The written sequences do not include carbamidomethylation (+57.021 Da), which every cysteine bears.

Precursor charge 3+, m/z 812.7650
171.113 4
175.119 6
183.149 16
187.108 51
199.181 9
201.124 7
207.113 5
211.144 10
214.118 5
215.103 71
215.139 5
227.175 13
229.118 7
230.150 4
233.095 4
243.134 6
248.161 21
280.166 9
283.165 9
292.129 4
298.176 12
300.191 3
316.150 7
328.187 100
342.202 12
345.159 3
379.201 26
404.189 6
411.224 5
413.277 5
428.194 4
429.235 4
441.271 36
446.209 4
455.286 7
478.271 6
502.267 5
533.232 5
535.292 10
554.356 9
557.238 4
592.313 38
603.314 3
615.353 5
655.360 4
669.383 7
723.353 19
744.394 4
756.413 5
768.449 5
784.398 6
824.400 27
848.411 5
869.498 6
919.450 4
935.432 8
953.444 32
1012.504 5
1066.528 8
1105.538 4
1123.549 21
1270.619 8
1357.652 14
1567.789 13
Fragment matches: 248.161 y2, 379.201 y3, 478.271 y4, 535.292 y5, 592.313 y6, 723.353 y7, 824.400 y8, 953.444 y9, 1066.528 y10, 1123.549 y11, 1270.619 y12, 1357.652 y13, 1567.789 y15, 784.398 y15(2+), 215.103 b2, 328.187 b3, 441.271 b4, 554.356 b5, 669.383 b6, 768.449 b7, 869.498 b8, 230.150 y2-H2O, 404.189 y8-NH3(2+), 935.432 y9-H2O, 1105.538 y11-H2O, 187.108 a2, 300.191 a3, 413.277 a4, 171.113 GI internal, 183.149 PL-CO internal, 199.181 LL-CO internal, 201.124 VT internal, 211.144 PL internal, 214.118 GGV internal, 215.139 IE-CO internal, 227.175 LL internal, 229.118 LD internal, 233.095 TM internal, 243.134 IE internal, 280.166 VTP-H2O internal, 292.129 SFG internal, 298.176 VTP internal, 316.150 DVT internal, 342.202 LLD internal, 345.159 MGGV internal, 429.235 LDVT internal, 455.286 LLLD internal, 502.267 PLSFG internal, 615.353 PLSFGI internal
Candidates: {"DVLLLDVTPLSFGIETMGGVMTK": 0.99}
Precursor error: +1.6 ppm
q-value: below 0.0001
Precursor neutral mass: 2435.273 Da
Order not fixed by the main ion series: D1-V2, P9-L10, T22-K23

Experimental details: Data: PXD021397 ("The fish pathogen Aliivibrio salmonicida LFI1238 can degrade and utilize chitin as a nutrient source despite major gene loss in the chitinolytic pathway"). The sample comes from Aliivibrio salmonicida LFI1238. The enzyme used for digestion was trypsin. Which instrument and fragmentation? Q Exactive and HCD.